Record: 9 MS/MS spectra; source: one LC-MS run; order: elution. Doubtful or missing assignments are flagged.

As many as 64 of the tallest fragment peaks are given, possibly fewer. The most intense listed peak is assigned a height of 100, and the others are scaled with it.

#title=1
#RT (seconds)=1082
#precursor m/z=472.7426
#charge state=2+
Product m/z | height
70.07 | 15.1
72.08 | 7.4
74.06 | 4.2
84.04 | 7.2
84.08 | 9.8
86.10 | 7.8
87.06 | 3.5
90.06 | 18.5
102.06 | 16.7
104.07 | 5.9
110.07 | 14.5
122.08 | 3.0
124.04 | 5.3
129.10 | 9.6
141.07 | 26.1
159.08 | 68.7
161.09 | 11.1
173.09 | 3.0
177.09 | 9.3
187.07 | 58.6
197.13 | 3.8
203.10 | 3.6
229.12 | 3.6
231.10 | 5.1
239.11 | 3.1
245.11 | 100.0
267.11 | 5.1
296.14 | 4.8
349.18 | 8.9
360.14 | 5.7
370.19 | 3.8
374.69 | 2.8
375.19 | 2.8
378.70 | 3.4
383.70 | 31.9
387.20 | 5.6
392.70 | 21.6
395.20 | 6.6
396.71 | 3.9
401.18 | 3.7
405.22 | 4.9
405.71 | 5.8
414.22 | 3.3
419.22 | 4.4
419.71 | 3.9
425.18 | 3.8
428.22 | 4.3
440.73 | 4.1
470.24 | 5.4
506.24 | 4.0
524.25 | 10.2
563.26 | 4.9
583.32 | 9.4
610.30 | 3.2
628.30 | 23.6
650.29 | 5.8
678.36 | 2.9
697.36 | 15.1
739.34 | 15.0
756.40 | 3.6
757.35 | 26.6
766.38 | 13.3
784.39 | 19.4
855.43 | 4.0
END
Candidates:
  TERPVNSAA, near certain
Matched intensity: 32%; Organism: Homo sapiens
Peak labels:
70.07,immonium P
72.08,immonium V
74.06,a1+
84.04,immonium E-H2O
87.06,immonium N
90.06,y1+
102.06,immonium E
161.09,y2+
203.10,a2+
231.10,b2+
349.18,b6++
383.70,b7-H2O++
387.20,b3+
392.70,b7++
419.22,b8-H2O++
428.22,b8++
583.32,b5+
697.36,b6+
756.40,a7+
766.38,b7-H2O+
784.39,b7+
855.43,b8+

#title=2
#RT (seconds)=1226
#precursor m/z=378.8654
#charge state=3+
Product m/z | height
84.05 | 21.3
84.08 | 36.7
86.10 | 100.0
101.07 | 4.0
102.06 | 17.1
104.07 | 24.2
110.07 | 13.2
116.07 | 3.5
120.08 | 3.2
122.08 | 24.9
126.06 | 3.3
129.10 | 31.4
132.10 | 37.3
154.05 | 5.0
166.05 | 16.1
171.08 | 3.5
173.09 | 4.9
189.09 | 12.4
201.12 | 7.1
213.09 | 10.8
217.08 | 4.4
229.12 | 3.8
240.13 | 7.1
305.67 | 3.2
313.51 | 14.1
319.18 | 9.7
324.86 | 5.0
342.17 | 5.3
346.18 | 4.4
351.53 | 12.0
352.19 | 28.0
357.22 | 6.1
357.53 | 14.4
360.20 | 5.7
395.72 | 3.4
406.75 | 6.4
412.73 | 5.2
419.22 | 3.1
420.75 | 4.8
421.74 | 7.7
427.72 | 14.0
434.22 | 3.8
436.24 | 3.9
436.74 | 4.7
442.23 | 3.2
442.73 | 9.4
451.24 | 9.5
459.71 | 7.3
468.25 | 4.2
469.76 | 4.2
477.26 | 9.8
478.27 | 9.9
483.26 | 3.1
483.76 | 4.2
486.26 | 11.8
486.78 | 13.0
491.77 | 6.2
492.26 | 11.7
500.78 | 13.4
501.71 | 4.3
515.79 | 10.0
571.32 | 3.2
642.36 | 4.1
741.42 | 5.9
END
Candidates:
  VEKREVVEM(+15.99), very likely
Matched intensity: 19%; Organism: Homo sapiens
Peak labels:
84.05,immonium E-H2O
84.08,immonium K-NH3
102.06,immonium E
166.05,y1+
201.12,a2+
229.12,b2+
357.22,b3+
357.53,precursor-CH4SO+++
420.75,b7++
642.36,b5+
741.42,b6+

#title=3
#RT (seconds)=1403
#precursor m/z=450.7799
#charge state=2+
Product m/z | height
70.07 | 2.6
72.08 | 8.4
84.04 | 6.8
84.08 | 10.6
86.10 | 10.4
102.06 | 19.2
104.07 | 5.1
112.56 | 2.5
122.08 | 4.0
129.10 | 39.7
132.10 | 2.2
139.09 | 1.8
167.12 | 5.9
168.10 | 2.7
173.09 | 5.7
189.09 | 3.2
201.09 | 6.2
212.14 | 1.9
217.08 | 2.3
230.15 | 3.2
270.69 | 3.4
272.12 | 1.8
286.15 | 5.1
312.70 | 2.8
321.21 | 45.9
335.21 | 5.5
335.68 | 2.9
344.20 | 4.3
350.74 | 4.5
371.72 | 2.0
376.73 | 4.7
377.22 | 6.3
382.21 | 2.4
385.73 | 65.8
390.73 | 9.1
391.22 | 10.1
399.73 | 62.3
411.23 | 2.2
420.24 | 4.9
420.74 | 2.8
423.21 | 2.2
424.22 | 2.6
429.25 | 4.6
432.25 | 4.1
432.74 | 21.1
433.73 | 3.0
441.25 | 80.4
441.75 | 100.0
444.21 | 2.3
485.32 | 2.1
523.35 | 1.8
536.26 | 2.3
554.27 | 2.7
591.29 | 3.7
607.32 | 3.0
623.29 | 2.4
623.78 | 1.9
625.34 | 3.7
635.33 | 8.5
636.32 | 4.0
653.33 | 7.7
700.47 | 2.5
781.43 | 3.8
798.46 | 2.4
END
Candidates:
  AEAVKKAAL, long shot
Peak labels:
72.08,immonium V
84.04,immonium E-H2O
84.08,immonium K-NH3
86.10,immonium L/I
102.06,immonium E
132.10,y1+
173.09,a2+
201.09,b2+
272.12,b3+
350.74,y7++
700.47,y7+

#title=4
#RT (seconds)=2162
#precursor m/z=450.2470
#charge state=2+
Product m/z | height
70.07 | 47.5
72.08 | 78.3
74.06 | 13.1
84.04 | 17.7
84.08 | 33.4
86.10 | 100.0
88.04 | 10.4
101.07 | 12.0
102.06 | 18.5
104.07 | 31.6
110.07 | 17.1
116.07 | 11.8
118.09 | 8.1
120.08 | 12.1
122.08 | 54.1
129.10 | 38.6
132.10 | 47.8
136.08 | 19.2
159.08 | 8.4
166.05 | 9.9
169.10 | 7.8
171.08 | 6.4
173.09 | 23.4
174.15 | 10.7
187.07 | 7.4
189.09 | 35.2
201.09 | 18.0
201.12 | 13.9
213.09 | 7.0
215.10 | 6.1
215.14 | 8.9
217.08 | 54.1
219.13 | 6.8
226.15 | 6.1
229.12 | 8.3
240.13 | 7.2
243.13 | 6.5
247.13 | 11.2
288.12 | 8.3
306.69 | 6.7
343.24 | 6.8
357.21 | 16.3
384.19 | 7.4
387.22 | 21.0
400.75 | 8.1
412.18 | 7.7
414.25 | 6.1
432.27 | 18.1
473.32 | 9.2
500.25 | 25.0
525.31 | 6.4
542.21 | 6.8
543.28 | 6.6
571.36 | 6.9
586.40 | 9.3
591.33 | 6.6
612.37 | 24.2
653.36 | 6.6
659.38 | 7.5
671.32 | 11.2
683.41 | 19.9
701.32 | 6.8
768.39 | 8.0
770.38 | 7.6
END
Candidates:
  SEAPKPASL, near certain
Matched intensity: 42%; Organism: Homo sapiens
Peak labels:
70.07,immonium P
84.04,immonium E-H2O
84.08,immonium K-NH3
86.10,immonium L/I
102.06,immonium E
132.10,y1+
189.09,a2+
201.12,y2-H2O+
217.08,b2+
219.13,y2+
288.12,b3+
306.69,y6++
387.22,y4+
612.37,y6+
683.41,y7+
768.39,b8+

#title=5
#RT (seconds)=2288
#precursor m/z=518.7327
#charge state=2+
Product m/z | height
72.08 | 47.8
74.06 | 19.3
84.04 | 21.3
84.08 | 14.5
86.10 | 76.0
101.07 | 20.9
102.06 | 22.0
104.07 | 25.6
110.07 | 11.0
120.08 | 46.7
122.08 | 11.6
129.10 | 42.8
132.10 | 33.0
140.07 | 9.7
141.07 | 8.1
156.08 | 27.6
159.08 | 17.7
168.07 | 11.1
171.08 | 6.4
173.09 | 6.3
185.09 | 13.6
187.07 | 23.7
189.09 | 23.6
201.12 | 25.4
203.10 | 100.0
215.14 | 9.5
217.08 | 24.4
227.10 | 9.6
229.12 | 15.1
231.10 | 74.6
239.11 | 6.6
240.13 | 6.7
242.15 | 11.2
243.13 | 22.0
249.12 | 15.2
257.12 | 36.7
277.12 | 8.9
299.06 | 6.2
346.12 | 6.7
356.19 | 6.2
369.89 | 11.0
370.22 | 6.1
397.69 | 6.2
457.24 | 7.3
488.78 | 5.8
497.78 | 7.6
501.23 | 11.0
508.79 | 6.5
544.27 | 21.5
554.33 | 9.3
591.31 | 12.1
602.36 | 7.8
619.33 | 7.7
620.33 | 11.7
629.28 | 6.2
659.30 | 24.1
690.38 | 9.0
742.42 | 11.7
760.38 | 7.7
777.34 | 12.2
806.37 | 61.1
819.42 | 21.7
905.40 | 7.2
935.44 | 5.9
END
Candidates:
  TEFDSTVTH, near certain
Matched intensity: 50%; Organism: Homo sapiens
Peak labels:
72.08,immonium V
74.06,a1+
84.04,immonium E-H2O
102.06,immonium E
110.07,immonium H
120.08,immonium F
156.08,y1+
171.08,internal ST-H2O
189.09,internal ST
201.12,internal TV
203.10,a2+
231.10,b2+
239.11,y2-H2O+
249.12,internal EF-CO
257.12,y2+
277.12,internal EF
356.19,y3+
457.24,y4+
544.27,y5+
659.30,y6+
806.37,y7+

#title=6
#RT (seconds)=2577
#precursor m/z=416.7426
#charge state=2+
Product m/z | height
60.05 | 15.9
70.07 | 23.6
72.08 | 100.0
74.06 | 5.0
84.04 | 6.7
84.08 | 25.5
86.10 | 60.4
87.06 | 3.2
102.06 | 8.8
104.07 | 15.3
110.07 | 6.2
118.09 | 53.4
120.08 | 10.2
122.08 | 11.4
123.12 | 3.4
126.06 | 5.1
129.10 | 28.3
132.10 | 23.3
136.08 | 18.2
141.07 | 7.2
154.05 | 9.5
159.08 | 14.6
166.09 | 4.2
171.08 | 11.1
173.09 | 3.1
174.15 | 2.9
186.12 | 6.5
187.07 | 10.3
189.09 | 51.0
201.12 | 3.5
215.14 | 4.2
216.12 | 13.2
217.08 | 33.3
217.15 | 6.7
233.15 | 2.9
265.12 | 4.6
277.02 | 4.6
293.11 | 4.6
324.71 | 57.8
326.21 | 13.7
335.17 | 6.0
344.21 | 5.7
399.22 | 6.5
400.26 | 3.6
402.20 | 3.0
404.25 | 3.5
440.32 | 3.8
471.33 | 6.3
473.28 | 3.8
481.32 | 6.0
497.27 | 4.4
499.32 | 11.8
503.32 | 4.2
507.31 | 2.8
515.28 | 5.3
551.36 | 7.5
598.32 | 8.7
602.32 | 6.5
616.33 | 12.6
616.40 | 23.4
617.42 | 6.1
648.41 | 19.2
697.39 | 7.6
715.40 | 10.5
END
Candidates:
  SEGKLTVV, near certain
Matched intensity: 55%; Organism: Homo sapiens
Peak labels:
60.05,a1+
72.08,immonium V
74.06,immonium T
84.04,immonium E-H2O
84.08,immonium K-NH3
86.10,immonium L/I
102.06,immonium E
118.09,y1+
159.08,internal EG-CO
186.12,internal GK
187.07,internal EG
189.09,a2+
201.12,internal TV
215.14,internal LT
217.08,b2+
217.15,y2+
402.20,b4+
497.27,b5-H2O+
515.28,b5+
598.32,b6-H2O+
616.33,b6+
616.40,y6+
697.39,b7-H2O+
715.40,b7+

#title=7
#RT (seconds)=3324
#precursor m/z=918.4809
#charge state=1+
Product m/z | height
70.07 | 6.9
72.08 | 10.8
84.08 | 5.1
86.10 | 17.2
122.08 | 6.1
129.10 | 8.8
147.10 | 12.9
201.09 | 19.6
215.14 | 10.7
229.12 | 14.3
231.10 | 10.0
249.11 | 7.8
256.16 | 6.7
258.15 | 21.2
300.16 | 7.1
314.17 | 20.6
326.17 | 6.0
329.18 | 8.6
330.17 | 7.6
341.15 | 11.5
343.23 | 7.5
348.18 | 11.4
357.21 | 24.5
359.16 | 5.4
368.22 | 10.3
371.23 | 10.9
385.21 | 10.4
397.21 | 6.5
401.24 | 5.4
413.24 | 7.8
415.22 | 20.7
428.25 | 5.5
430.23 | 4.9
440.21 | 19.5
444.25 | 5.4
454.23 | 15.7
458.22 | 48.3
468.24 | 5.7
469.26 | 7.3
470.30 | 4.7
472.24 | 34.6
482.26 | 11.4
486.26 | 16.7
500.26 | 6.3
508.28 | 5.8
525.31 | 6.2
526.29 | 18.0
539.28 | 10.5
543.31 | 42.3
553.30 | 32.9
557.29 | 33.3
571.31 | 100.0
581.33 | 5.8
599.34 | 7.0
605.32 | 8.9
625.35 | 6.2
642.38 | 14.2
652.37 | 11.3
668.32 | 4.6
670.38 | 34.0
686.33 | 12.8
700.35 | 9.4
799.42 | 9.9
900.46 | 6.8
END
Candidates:
  AEITGVVET, near certain
Matched intensity: 62%; Organism: Homo sapiens
Peak labels:
72.08,immonium V
86.10,immonium L/I
201.09,b2+
215.14,internal IT
229.12,internal VE
231.10,y2-H2O+
249.11,y2+
256.16,internal GVV
258.15,internal TGV
314.17,b3+
330.17,y3-H2O+
348.18,y3+
357.21,internal TGVV
371.23,internal ITGV
385.21,internal GVVE
397.21,b4-H2O+
415.22,b4+
444.25,a5+
454.23,b5-H2O+
472.24,b5+
486.26,y5-H2O+
543.31,a6+
553.30,b6-H2O+
571.31,b6+
605.32,y6+
642.38,a7+
652.37,b7-H2O+
670.38,b7+
799.42,b8+
900.46,precursor-H2O+

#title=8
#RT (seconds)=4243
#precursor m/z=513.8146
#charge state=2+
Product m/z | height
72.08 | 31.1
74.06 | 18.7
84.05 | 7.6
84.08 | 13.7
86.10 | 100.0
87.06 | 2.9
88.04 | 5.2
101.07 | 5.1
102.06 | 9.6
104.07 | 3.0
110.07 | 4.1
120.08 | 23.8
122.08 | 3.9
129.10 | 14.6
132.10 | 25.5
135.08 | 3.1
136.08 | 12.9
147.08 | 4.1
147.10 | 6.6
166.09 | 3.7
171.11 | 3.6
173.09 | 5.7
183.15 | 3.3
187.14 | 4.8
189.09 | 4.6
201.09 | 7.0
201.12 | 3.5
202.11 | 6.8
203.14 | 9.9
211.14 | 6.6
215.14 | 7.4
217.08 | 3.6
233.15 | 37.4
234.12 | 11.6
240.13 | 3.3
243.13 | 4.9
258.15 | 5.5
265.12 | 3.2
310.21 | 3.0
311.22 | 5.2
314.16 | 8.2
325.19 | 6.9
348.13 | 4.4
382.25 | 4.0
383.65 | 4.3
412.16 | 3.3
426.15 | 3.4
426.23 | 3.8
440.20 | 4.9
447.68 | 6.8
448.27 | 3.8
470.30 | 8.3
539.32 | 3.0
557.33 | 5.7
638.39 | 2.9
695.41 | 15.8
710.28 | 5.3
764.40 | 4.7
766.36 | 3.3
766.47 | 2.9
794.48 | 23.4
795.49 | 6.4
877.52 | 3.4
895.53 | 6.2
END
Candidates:
  KEVLPAGVTI, near certain
Matched intensity: 61%; Organism: Homo sapiens
Peak labels:
72.08,immonium V
74.06,immonium T
84.05,immonium E-H2O
84.08,immonium K-NH3
86.10,immonium L/I
102.06,immonium E
132.10,y1+
183.15,internal LP-CO
201.12,internal VT
211.14,internal LP
215.14,y2-H2O+
233.15,y2+
240.13,b2-H2O+
258.15,b2+
310.21,internal VLP
325.19,internal PAGV
426.23,internal PAGVT
448.27,b9++
470.30,b4+
539.32,y6-H2O+
557.33,y6+
638.39,b6+
695.41,b7+
794.48,b8+
877.52,b9-H2O+
895.53,b9+

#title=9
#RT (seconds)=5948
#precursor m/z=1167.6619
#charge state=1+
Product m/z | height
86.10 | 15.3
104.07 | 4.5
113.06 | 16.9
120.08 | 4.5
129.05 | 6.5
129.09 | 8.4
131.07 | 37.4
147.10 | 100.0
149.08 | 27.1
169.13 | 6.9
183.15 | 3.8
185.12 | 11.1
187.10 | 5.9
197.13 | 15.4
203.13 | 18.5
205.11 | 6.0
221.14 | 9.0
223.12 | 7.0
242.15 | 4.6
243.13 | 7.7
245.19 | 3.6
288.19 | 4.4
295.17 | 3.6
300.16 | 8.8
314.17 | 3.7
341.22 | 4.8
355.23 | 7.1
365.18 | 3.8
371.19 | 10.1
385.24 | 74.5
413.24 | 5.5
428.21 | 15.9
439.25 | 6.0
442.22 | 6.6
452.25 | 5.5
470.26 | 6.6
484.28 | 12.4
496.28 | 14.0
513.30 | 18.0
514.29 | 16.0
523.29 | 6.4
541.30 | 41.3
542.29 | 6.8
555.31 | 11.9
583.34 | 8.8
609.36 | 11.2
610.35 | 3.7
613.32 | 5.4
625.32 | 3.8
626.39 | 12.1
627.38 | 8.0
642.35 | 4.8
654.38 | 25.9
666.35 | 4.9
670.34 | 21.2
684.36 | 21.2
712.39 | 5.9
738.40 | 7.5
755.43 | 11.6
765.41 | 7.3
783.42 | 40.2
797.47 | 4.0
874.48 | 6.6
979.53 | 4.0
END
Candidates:
  AEVAGILEPVGL, near certain
Matched intensity: 43%; Organism: Homo sapiens
Peak labels:
86.10,immonium L/I
242.15,internal AGI
288.19,y3+
300.16,b3+
341.22,internal VAGI
355.23,internal AGIL
371.19,b4+
385.24,y4+
413.24,internal GILE
428.21,b5+
439.25,internal LEPV
513.30,a6+
514.29,y5+
523.29,b6-H2O+
541.30,b6+
609.36,y6-H2O+
626.39,a7+
627.38,y6+
654.38,b7+
755.43,a8+
765.41,b8-H2O+
783.42,b8+
797.47,y8+

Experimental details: The sample was sourced from Homo sapiens. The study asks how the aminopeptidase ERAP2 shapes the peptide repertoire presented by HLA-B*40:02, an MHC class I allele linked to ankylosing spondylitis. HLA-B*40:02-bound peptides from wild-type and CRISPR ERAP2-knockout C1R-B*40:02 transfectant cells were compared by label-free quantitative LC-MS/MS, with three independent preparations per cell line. Sample conditions: strain: HMy2.C1R transfected with HLA-B*40:02; material: B lymphoblastoid cells; extract: HLA class I-bound peptides (W6/32 immunoaffinity, acid elution). Enzyme: none (no digestion step). MS2 spectra: HCD, acquired on Q Exactive.